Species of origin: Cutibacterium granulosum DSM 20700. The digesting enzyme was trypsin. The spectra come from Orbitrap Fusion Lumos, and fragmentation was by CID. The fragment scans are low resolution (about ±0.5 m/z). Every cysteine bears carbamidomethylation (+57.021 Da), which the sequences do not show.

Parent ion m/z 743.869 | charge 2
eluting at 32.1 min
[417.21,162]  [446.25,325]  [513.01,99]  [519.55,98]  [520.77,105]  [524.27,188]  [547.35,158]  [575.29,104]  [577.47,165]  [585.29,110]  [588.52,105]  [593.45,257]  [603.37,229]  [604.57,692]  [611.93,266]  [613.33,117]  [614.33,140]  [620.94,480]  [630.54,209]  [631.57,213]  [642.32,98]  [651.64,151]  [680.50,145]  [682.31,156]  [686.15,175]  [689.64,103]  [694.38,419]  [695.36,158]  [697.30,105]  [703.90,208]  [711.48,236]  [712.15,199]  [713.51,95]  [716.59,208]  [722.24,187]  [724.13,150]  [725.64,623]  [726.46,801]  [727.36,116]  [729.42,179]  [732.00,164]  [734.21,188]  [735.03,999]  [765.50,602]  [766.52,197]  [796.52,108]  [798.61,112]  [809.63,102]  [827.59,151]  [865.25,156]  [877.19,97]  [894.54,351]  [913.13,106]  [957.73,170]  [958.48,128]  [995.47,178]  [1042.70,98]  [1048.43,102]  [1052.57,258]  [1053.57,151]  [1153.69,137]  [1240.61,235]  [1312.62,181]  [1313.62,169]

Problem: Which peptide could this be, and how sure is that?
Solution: {"FVSTGTEATM[Oxidation]TAVR": "firm"}

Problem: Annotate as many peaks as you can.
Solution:
y4 446.25
y6 694.38
y7 765.50
y8 894.54
y9 995.47
y10 1052.57
y11 1153.69
y11^2+ 577.47
y12 1240.61
y12^2+ 620.94
b13 1312.62
b4-H2O 417.21
b6-H2O 575.29
y5 or b6 593.45
prec-H2O^2+ 735.03
y6 isotope 695.36
y7 isotope 766.52
y10 isotope 1053.57
b13 isotope 1313.62